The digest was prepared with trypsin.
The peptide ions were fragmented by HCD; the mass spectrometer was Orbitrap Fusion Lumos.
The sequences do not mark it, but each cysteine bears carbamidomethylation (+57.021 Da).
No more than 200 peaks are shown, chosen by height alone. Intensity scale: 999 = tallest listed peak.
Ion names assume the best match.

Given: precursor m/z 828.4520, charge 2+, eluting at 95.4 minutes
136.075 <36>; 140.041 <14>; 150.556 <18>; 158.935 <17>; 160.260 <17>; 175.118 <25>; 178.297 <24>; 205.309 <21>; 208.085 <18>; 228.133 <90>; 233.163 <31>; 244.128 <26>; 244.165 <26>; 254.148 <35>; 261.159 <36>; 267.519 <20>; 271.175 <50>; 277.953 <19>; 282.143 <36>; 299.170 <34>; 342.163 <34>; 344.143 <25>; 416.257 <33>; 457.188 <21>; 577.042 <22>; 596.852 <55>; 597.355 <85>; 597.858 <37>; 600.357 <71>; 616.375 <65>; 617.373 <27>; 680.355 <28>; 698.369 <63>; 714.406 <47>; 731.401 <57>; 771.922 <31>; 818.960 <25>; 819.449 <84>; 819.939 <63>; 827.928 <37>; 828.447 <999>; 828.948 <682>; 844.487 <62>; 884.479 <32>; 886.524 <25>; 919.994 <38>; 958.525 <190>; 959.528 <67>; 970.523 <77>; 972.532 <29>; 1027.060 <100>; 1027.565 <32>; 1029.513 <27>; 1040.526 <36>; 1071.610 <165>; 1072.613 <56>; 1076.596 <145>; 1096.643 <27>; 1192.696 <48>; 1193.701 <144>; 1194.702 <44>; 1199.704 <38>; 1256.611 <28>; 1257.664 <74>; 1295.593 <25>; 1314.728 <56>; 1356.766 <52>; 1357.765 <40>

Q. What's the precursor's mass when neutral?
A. 1654.889 Da, found by subtracting 1.00728 from the m/z and multiplying the difference by 2.

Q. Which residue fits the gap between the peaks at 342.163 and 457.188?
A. The match is aspartate (D): gap 115.025, residue mass 115.027.

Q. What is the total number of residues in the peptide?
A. 14 residues in total.

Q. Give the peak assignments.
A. y1 = 175.12, y3 = 416.26, y5 = 616.38, y6 = 731.40, y7 = 844.49, y8 = 958.53, y9 = 1071.61, y10 = 1199.70, y10 2+ = 600.36, y11 = 1314.73, y12 2+ = 714.41, y13 2+ = 771.92, b3 = 342.16, b4 = 457.19, b6 = 698.37, b9 = 1040.53, b6-H2O = 680.36, prec-H2O 2+ = 819.45, prec-NH3 2+ = 819.94, prec 2+ = 828.45, internal-LN = 228.13, internal-DK = 244.13, internal-DLD = 344.14, y5 isotope = 617.37, prec 2+ isotope = 828.95, y8 isotope = 959.53, y9 isotope = 1072.61

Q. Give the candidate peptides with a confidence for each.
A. (+42.01)-ADLDKLNIDSIIQR [99%]

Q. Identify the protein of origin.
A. Serine/threonine-protein phosphatase PP1-gamma catalytic subunit (PPP1CC, P36873), residues 2 to 15.